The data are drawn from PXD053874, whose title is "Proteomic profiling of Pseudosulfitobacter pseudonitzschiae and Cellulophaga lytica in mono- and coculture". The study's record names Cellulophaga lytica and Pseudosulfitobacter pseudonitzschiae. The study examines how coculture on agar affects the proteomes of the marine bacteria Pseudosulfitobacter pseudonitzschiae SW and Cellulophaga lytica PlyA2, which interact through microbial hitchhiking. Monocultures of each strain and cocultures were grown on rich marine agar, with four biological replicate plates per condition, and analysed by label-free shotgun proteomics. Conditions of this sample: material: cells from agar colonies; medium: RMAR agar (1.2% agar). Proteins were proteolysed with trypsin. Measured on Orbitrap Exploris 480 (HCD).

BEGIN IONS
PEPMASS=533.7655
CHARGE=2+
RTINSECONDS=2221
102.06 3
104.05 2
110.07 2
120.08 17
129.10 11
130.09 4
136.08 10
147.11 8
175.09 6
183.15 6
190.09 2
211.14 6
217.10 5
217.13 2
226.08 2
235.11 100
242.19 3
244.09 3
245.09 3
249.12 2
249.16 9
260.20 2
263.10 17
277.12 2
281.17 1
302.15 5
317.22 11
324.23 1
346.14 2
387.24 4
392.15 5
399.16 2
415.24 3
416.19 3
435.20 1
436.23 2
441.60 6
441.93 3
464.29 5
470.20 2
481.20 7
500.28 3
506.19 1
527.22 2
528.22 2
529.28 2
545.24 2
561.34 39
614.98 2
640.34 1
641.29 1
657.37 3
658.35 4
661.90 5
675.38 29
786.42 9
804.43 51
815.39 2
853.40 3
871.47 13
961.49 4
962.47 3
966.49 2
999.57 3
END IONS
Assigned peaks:
- imm(E), 102.06
- imm(F), 120.08
- y1-H2O, 129.10
- y1-NH3, 130.09
- y1, 147.11
- EN-H2O internal, 226.08
- a2, 235.11
- y2-H2O, 242.19
- EN internal, 244.09
- b2-H2O, 245.09
- FE-CO internal, 249.12
- y2, 260.20
- b2, 263.10
- FE internal, 277.12
- y5 2+, 281.17
- PFG internal, 302.15
- y3, 317.22
- b3, 392.15
- PFGI internal, 415.24
- NPFG internal, 416.19
- y4, 464.29
- b4, 506.19
- y5, 561.34
- y6-NH3, 658.35
- y6, 675.38
- y7-H2O, 786.42
- y7, 804.43
Top candidate: DFENPFGIK
Assignment confidence: 99%
Monoisotopic mass: 1065.5131 Da; Error: +3.1 ppm; Intensity explained: 72%; Backbone bonds with an ion: 7 of 8; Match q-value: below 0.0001; Neutral mass: 1065.516 Da; Stretches of unproven order: D1-F2